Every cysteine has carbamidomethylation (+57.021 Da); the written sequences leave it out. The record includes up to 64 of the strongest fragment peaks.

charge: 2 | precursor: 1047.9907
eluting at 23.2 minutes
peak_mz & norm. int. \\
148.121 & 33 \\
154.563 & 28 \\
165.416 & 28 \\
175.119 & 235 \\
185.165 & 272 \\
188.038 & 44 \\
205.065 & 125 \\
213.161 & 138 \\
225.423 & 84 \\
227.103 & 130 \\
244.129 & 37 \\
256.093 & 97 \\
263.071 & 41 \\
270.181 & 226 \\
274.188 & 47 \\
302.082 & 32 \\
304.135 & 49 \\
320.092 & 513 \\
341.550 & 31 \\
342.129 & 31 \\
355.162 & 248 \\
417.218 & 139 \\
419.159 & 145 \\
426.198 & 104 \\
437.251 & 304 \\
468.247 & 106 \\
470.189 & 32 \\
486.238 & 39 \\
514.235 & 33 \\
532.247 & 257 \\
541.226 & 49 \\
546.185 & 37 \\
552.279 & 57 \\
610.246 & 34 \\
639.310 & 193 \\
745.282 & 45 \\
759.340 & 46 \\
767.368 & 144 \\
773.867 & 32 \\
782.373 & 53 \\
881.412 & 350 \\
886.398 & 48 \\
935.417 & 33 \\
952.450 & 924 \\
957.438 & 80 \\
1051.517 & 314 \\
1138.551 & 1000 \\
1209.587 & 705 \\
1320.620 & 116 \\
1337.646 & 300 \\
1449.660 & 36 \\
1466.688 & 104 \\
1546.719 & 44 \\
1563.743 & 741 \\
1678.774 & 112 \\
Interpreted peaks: 175.12 (y1), 274.19 (y2), 437.25 (y3), 552.28 (y4), 639.31 (y5), 767.37 (y6), 881.41 (y7), 952.45 (y8), 1051.52 (y9), 1138.55 (y10), 1209.59 (y11), 1337.65 (y12), 1466.69 (y13), 1563.74 (y14), 782.37 (y14++), 1678.77 (y15), 213.16 (b2), 270.18 (b3), 417.22 (b4), 532.25 (b5), 886.40 (b8), 957.44 (b9), 935.42 (y8-NH3), 1320.62 (y12-NH3), 1449.66 (y13-NH3), 1546.72 (y14-NH3), 773.87 (y14-NH3++), 468.25 (b5-CH4SO), 514.24 (b5-H2O), 185.17 (a2), 205.07 (internal GM[Oxidation]), 227.10 (internal PE), 263.07 (internal M[Oxidation]D), 304.14 (internal VGM[Oxidation]), 320.09 (internal GM[Oxidation]D), 342.13 (internal DPE), 355.16 (internal PEQ), 419.16 (internal VGM[Oxidation]D), 426.20 (internal PEQA), 470.19 (internal DPEQ)
Rank 1: LVGM[Oxidation]DPEQASVANQSDYVR
Match confidence: firm, 99%
Modifications: oxidation on M4
Elemental formula: C87H139N25O33S
Calculated monoisotopic mass: 2093.9688 Da
Precursor mass error: -0.9 ppm
Explained intensity: 93%
Bonds covered: 17 of 18
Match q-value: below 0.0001
Observed mass: 2093.967 Da

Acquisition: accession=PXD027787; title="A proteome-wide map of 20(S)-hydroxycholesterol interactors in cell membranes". Sample origin: Mus musculus. Sample conditions: strain: NIH3T3; material: cell lysate; extract: biotinylated 20(S)-hydroxycholesterol probe pulldown. Protease used: trypsin. Fragmentation was carried out by HCD.